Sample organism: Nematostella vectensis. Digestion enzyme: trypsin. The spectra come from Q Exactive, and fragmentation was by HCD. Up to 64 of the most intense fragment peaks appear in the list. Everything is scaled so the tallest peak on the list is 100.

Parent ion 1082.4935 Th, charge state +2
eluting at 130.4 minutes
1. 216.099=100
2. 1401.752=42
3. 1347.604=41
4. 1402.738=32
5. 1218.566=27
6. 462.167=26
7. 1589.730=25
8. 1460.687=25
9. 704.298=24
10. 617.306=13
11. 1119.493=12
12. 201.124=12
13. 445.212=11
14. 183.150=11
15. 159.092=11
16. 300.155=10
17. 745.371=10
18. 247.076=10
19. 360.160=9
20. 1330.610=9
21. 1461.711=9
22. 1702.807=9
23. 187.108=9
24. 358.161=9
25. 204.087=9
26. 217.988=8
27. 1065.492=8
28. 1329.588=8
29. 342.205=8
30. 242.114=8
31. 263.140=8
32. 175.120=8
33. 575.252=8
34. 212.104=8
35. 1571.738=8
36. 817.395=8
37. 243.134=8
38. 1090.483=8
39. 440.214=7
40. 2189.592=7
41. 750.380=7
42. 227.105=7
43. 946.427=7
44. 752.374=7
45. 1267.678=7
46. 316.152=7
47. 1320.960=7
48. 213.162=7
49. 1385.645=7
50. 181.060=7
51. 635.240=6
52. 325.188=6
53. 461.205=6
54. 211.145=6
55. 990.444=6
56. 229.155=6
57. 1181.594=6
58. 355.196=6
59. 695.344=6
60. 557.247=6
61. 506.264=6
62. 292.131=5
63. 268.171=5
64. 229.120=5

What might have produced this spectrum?
SQMDLELEVENMGAHLNAY
Confidence: 99%

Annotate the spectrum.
{"b2": 216.099, "y12": 1347.604, "y11": 1218.566, "b4": 462.167, "y14": 1589.730, "y13": 1460.687, "b6": 704.298, "y5": 617.306, "y10": 1119.493, "internal DL-CO": 201.124, "y7": 745.371, "internal MD": 247.076, "internal MDL": 360.160, "y15": 1702.807, "internal DLE": 358.161, "y12-H2O": 1329.588, "internal LEV": 342.205, "b5": 575.252, "internal LE": 243.134, "b8": 946.427, "y9": 990.444, "b5-H2O": 557.247, "internal DL": 229.120}

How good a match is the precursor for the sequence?
Calculated m/z 1082.4879 implies an error of +5.2 ppm.

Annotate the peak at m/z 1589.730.
At m/z 1589.730: y14, corresponding to the last 14 residues (ELEVENMGAHLNAY), charge 1+.

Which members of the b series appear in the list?
b2, b4, b5, b6 and b8.